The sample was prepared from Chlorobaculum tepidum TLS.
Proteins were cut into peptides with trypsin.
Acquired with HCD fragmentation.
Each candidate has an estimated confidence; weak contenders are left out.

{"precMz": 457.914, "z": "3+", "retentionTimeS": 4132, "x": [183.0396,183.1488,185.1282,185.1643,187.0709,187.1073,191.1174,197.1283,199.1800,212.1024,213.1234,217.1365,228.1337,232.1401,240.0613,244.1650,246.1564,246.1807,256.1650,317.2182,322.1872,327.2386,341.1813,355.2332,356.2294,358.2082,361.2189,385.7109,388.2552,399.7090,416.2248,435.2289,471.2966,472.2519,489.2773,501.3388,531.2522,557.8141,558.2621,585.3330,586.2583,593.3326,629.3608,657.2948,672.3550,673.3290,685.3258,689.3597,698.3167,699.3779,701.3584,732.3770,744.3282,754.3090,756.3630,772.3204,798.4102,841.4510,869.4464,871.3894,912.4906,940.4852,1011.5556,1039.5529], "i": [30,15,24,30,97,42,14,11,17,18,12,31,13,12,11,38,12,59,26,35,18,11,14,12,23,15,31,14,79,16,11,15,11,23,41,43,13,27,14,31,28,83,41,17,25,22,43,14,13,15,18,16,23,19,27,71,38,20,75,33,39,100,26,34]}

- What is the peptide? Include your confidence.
  DAANRDEVIAAVK (prob. 99%)

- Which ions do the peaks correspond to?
  187.0709 -> b2, 246.1807 -> y2, 256.1650 -> int. IAA, 317.2182 -> y3, 355.2332 -> int. VIAA, 388.2552 -> y4, 501.3388 -> y5, 557.8141 -> y10^2, 593.3326 -> y11^2, 744.3282 -> a7, 754.3090 -> b7-18, 772.3204 -> b7, 871.3894 -> b8

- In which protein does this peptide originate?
  Exopolyphosphatase, putative (CT0099, Q8KG69), residues 103 to 115.